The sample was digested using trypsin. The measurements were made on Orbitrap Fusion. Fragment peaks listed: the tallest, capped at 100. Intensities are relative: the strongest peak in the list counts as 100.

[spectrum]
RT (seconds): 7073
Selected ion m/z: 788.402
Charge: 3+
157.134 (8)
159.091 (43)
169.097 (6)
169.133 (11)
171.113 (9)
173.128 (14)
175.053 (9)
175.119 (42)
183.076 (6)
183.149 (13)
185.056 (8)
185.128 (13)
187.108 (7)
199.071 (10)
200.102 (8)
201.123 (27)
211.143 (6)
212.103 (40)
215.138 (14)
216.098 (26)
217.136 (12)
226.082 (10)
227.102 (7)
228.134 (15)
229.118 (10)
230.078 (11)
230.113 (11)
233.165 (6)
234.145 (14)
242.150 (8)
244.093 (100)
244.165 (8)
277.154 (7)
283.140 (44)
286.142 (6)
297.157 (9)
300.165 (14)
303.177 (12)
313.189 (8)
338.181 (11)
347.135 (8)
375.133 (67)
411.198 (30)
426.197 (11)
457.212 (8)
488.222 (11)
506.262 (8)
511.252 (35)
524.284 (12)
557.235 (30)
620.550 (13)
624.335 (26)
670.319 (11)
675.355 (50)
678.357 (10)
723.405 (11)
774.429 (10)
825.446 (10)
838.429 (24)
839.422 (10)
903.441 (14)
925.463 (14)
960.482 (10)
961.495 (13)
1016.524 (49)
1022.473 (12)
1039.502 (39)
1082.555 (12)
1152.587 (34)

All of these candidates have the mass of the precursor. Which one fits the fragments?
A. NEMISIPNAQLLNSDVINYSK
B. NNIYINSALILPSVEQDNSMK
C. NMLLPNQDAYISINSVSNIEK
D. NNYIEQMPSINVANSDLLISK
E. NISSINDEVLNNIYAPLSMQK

The answer is A.

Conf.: 99%
What each peak is: IS-28 internal = 173.128; IP-28 internal = 183.149; AQ internal = 200.102; IS internal = 201.123; IP internal = 211.143; PN internal = 212.103; a2 = 216.098; b2-18 = 226.082; LN internal = 228.134; y2 = 234.145; QL internal = 242.150; b2 = 244.093; PNA internal = 283.140; AQL internal = 313.189; a3 = 347.135; b3 = 375.133; PNAQ internal = 411.198; b4 = 488.222; y4 = 511.252; PNAQL internal = 524.284; b5-18 = 557.235; y5 = 624.335; b6-18 = 670.319; y6 = 723.405; y7 = 838.429; y8 = 925.463; y9-17 = 1022.473; y9 = 1039.502; y10 = 1152.587